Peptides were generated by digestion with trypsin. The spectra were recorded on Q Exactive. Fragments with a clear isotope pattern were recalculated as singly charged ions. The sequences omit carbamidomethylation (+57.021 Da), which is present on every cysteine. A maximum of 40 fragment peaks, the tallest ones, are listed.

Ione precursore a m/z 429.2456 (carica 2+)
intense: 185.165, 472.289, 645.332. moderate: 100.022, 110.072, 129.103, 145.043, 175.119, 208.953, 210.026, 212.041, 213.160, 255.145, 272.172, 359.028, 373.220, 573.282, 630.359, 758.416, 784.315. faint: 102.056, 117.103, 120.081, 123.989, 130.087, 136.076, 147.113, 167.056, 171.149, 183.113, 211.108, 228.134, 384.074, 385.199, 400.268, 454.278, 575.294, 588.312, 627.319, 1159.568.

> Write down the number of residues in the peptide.
It has 9 residues.

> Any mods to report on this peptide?
Nope.

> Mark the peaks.
175.119 y1 +R, 272.172 y2 +P, 588.312 y6, 645.332 y7 +G, 758.416 y8 +I, 213.160 b2 +VI, 255.145 y2-NH3, 627.319 y7-H2O, 185.165 a2, 228.134 int IGG

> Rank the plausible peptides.
VIGGSTAPR - 98%

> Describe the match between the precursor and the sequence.
The m/z should be 429.2456 in theory, so the error is 0.0 ppm.